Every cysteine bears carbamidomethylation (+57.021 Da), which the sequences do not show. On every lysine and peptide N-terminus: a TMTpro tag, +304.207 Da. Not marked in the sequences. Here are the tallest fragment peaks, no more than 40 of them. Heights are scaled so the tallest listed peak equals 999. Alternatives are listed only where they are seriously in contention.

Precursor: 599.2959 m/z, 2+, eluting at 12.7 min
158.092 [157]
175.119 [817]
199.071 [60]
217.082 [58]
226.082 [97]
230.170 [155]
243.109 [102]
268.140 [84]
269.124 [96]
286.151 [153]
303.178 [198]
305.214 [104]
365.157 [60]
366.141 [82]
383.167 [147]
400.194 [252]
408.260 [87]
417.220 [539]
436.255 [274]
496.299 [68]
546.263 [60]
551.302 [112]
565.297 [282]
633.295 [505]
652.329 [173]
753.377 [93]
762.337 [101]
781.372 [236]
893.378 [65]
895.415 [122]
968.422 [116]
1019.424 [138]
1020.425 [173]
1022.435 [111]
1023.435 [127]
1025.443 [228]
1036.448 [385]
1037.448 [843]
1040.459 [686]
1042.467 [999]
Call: MESENQR (prob. 99%)
Theoretical neutral mass: 1196.5780 Da | Mass error: -0.6 ppm | Bond coverage: 6 of 6 | Observed mass: 1196.577 Da
Annotated peaks:
158.092  y1-NH3
175.119  y1
199.071  internal ES-H2O
217.082  internal ES
243.109  internal NQ
286.151  y2-NH3
303.178  y2
305.214  whole tag
400.194  y3-NH3
408.260  a1
417.220  y3
436.255  b1
546.263  y4
565.297  b2
633.295  y5
652.329  b3
753.377  a4
762.337  y6
781.372  b4
895.415  b5

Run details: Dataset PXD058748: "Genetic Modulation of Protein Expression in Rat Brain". The sample comes from Rattus norvegicus. The sample: material: whole brain. Enzyme used for proteolysis: trypsin. Which instrument and fragmentation? Orbitrap Fusion and HCD.